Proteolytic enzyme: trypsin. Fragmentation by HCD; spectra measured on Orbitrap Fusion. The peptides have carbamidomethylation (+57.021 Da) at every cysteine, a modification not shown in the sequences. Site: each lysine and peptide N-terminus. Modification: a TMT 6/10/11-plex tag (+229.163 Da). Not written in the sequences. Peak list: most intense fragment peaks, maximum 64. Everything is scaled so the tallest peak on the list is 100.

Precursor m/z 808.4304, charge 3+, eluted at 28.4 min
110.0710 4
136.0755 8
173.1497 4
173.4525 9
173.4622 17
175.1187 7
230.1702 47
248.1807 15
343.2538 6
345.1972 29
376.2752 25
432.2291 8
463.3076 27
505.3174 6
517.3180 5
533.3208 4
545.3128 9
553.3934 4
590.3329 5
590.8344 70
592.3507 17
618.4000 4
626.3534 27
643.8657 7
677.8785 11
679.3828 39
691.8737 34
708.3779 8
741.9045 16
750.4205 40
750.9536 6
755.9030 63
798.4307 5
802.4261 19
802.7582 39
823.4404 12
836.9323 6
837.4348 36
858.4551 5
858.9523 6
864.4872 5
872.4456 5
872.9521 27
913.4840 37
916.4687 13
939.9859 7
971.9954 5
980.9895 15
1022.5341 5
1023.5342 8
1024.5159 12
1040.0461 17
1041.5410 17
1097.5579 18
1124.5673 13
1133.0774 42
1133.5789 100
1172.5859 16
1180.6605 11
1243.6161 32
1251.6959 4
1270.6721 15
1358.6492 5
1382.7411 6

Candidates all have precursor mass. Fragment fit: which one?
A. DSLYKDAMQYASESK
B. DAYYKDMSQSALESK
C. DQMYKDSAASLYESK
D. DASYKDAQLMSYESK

Select A (DSLYKDAMQYASESK). Matched b and y ions: 29 for A, 8 for B, 8 for C and 8 for D.

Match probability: 0.99
Fragment matches: 590.8344 -> b6++ | 755.9030 -> b9++ | 230.1702 -> intact tag | 750.4205 -> y5 | 679.3828 -> y4 | 802.7582 -> parent-NH3+++ | 913.4840 -> y6 | 837.4348 -> b10++ | 691.8737 -> b8++ | 1243.6161 -> y9 | 345.1972 -> b1 | 872.9521 -> b11++ | 626.3534 -> b7++ | 463.3076 -> y2 | 376.2752 -> y1 | 802.4261 -> parent-H2O+++ | 592.3507 -> y3 | 1040.0461 -> y14++ | 1041.5410 -> y7 | 1172.5859 -> y8 | 980.9895 -> b13++ | 916.4687 -> b12++ | 1180.6605 -> b6 | 545.3128 -> b3 | 432.2291 -> b2 | 708.3779 -> b4 | 1023.5342 -> y7-H2O | 136.0755 -> Imm-Y | 939.9859 -> y12++ | 858.9523 -> y11++ M+1 | 1382.7411 -> b8 | 858.4551 -> y11++ | 517.3180 -> a3 | 1358.6492 -> y10 | 533.3208 -> b5++ | 1251.6959 -> b7